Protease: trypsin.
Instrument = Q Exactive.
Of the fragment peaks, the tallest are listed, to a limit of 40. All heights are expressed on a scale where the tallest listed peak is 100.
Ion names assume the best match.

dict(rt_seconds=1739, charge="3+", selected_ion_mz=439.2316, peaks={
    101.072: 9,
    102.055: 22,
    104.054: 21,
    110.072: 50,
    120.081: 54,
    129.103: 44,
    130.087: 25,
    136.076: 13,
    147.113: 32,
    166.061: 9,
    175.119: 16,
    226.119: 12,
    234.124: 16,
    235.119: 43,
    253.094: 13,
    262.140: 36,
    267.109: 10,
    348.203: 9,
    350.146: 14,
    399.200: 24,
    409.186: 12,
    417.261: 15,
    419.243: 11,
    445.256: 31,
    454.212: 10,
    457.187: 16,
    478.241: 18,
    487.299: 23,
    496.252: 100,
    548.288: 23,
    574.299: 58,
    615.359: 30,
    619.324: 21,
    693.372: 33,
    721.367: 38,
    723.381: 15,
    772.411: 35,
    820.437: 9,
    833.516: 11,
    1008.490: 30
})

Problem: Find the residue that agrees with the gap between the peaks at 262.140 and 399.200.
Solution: Difference 137.060, in line with histidine (H) (residue mass 137.059).

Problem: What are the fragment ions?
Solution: 147.11: y1, 262.14: y2, 399.20: y3, 496.25: y4, 1008.49: y8, 445.26: b4, 574.30: b5, 721.37: b6, 820.44: b7, 129.10: y1-H2O, 130.09: y1-NH3, 478.24: y4-H2O, 417.26: a4, 693.37: a6, 235.12: internal PH, 253.09: internal HD, 267.11: internal HE, 348.20: internal PLH, 350.15: internal PHD, 723.38: internal PLHEFV, 102.06: immonium E, 110.07: immonium H, 120.08: immonium F

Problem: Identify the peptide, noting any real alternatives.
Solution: PPLHEFVPHDK
Assignment confidence: 0.99
Other possibilities: none

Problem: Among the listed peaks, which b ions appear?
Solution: b4, b5, b6 and b7.

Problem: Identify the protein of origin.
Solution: Pyruvate, phosphate dikinase (HMPREF9195_01459, A0AA87NQM2, Treponema medium), residues 638 to 648; the same sequence is also encoded elsewhere (other genes: 2).

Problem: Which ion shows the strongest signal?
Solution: m/z 496.252 = y4; the last 4 residues (PHDK), charge 1+.

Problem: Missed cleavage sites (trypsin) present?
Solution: Missed cleavages: none.